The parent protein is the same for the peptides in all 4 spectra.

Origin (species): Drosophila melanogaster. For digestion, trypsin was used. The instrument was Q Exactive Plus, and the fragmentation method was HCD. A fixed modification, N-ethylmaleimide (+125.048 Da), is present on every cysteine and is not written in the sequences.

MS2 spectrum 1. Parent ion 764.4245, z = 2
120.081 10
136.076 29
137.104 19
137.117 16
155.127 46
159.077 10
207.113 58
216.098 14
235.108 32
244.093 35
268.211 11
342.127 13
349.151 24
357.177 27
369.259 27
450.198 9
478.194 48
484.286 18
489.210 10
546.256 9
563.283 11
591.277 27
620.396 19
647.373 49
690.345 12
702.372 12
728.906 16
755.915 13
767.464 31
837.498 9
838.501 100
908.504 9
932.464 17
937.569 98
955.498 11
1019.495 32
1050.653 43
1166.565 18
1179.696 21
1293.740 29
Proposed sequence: AYNELVAFK[Label:13C(6)15N(2)]DTIK[Label:13C(6)15N(2)] (99%)
Matched peaks: 155.127 = y(1), 268.211 = y(2), 369.259 = y(3), 484.286 = y(4), 620.396 = y(5), 767.464 = y(6), 838.501 = y(7), 937.569 = y(8), 1050.653 = y(9), 1179.696 = y(10), 1293.740 = y(11), 647.373 = y(11)^2, 728.906 = y(12)^2, 235.108 = b(2), 349.151 = b(3), 478.194 = b(4), 591.277 = b(5), 690.345 = b(6), 137.117 = y(1)-18, 207.113 = a(2), 450.198 = a(4), 563.283 = a(5), 755.915 = parent-17^2, 216.098 = internal-NE-28, 244.093 = internal-NE, 357.177 = internal-NEL, 120.081 = imm. F, 136.076 = imm. Y

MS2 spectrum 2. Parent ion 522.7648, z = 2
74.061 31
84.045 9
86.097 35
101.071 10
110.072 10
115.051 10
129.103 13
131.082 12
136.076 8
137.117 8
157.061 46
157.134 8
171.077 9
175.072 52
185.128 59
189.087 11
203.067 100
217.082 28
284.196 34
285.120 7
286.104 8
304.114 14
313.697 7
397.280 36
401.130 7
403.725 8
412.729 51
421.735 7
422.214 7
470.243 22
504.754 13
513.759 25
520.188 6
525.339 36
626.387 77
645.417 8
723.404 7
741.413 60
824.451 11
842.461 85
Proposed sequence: SDTDTQLVR[Label:13C(6)15N(4)] (99%)
Matched peaks: 185.128 = y(1), 284.196 = y(2), 397.280 = y(3), 525.339 = y(4), 626.387 = y(5), 313.697 = y(5)^2, 741.413 = y(6), 842.461 = y(7), 421.735 = y(7)^2, 203.067 = b(2), 304.114 = b(3), 520.188 = b(5), 723.404 = y(6)-18, 824.451 = y(7)-18, 412.729 = y(7)-18^2, 470.243 = y(8)-18^2, 286.104 = b(3)-18, 401.130 = b(4)-18, 175.072 = a(2), 513.759 = parent-18^2, 189.087 = internal-DT-28, 217.082 = internal-DT, 74.061 = imm. T, 84.045 = imm. Q-17, 86.097 = imm. L/I, 101.071 = imm. Q

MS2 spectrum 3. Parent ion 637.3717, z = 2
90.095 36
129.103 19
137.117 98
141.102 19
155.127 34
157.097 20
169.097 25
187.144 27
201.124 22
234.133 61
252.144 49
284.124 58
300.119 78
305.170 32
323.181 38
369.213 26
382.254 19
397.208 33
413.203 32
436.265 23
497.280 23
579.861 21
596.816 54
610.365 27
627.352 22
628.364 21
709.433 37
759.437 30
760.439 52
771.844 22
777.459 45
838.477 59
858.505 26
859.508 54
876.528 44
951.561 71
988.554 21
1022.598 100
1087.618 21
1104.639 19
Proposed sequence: DK[Label:13C(6)15N(2)]ALEVLDQVK[Label:13C(6)15N(2)] (99%)
Matched peaks: 155.127 = y(1), 382.254 = y(3), 497.280 = y(4), 610.365 = y(5), 709.433 = y(6), 838.477 = y(7), 951.561 = y(8), 1022.598 = y(9), 579.861 = y(10)^2, 252.144 = b(2), 323.181 = b(3), 436.265 = b(4), 777.459 = b(7), 137.117 = y(1)-18, 234.133 = b(2)-18, 305.170 = b(3)-18, 760.439 = b(7)-17, 628.364 = parent-18^2

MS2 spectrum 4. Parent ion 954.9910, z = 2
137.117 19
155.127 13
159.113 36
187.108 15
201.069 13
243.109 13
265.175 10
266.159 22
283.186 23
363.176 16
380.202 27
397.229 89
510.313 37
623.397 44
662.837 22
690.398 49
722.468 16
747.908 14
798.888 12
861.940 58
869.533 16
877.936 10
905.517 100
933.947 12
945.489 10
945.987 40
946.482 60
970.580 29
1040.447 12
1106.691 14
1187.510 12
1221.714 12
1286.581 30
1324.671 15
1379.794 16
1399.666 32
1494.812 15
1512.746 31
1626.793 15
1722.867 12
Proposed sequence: SVCDGTDK[Label:13C(6)15N(2)]TFVLINQK[Label:13C(6)15N(2)] (99%)
Matched peaks: 155.127 = y(1), 283.186 = y(2), 397.229 = y(3), 510.313 = y(4), 623.397 = y(5), 722.468 = y(6), 869.533 = y(7), 970.580 = y(8), 1106.691 = y(9), 1221.714 = y(10), 1379.794 = y(12), 690.398 = y(12)^2, 1494.812 = y(13), 747.908 = y(13)^2, 1722.867 = y(14), 861.940 = y(14)^2, 187.108 = b(2), 1040.447 = b(9), 1187.510 = b(10), 1286.581 = b(11), 1399.666 = b(12), 1512.746 = b(13), 1626.793 = b(14), 877.936 = b(15)^2, 137.117 = y(1)-18, 265.175 = y(2)-18, 266.159 = y(2)-17, 380.202 = y(3)-17, 159.113 = a(2), 945.987 = parent-18^2, 946.482 = parent-17^2, 243.109 = internal-NQ

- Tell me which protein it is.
  Chaperonin containing TCP1 subunit 6 (CCT6, Q9VXQ5).

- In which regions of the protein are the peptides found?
  DKALEVLDQVK (128-138), SDTDTQLVR (202-210), SVCDGTDKTFVLINQK (282-297), AYNELVAFKDTIK (420-432).

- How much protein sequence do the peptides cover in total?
  Coverage = 49/533 residues = 9%.